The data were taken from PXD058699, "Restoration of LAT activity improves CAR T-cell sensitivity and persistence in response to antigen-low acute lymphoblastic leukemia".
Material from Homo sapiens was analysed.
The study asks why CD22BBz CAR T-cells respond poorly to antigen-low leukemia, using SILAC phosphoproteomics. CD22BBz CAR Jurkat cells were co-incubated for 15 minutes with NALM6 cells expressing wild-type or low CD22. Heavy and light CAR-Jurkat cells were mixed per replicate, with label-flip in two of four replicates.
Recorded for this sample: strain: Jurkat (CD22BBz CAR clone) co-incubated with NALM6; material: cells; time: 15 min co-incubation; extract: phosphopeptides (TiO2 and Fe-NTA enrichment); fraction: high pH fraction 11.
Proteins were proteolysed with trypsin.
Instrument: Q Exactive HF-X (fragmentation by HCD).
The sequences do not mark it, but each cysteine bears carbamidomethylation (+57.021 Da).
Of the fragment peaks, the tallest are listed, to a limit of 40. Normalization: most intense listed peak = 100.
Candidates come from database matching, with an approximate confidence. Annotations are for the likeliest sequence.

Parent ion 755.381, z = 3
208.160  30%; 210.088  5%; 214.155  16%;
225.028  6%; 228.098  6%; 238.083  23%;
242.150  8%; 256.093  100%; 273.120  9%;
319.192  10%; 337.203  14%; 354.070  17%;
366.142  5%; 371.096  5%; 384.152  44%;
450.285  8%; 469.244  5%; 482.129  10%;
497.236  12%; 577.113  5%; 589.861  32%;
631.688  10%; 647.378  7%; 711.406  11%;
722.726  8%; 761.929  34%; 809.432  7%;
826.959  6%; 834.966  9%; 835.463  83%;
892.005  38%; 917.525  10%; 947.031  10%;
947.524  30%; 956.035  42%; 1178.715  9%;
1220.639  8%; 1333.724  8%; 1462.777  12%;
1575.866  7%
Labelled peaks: {"208.160": "y2", "337.203": "y3", "450.285": "y4", "917.525": "y8", "1178.715": "y10", "589.861": "y10^2+", "647.378": "y11^2+", "711.406": "y12^2+", "761.929": "y13^2+", "835.463": "y14^2+", "892.005": "y15^2+", "956.035": "y16^2+", "225.028": "b2", "354.070": "b3", "482.129": "b4", "319.192": "y3-H2O", "947.031": "y16-H2O^2+", "947.524": "y16-NH3^2+", "256.093": "b3-H3PO4", "384.152": "b4-H3PO4", "497.236": "b5-H3PO4", "722.726": "precursor-H3PO4^3+", "214.155": "int. QI-CO", "242.150": "int. QI"}
Candidate: S[Phospho]GEQIFTQDVR[Label:13C(6)]PEQLLEGK[Label:2H(4)]
Posterior probability: 99%
Calculated monoisotopic mass: 2263.1131 Da
Intensity explained: 82%
Backbone bonds with an ion: 12 of 18
Species: Homo sapiens
Measured neutral mass: 2263.121 Da